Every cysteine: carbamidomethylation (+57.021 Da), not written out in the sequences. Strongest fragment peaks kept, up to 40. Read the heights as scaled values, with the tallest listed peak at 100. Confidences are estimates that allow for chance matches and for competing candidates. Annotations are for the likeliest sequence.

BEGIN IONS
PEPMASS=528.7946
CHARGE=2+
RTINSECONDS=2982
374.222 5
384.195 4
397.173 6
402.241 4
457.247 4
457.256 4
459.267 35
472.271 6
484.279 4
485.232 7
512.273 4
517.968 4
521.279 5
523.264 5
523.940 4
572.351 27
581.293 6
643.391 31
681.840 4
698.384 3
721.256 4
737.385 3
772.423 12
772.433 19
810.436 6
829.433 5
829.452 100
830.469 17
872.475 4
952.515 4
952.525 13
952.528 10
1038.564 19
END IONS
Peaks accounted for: {"b4-NH3+": 397.173, "y4+": 402.241, "y5+": 459.267, "b5+": 485.232, "y6+": 572.351, "b6-NH3+": 581.293, "y7+": 643.391, "b8-NH3+": 737.385, "y8+": 772.433, "y9+": 829.452}
Top hit: NIGEALGVGAR, 99%
Modifications: none | Error: +2.2 ppm | Bonds covered: 6 of 10 | Order not shown by the fragments: N1-I2, V8-R11

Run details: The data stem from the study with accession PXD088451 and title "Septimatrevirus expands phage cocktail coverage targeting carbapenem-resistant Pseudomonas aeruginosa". The proteins underwent trypsin digestion. MS used: timsTOF HT.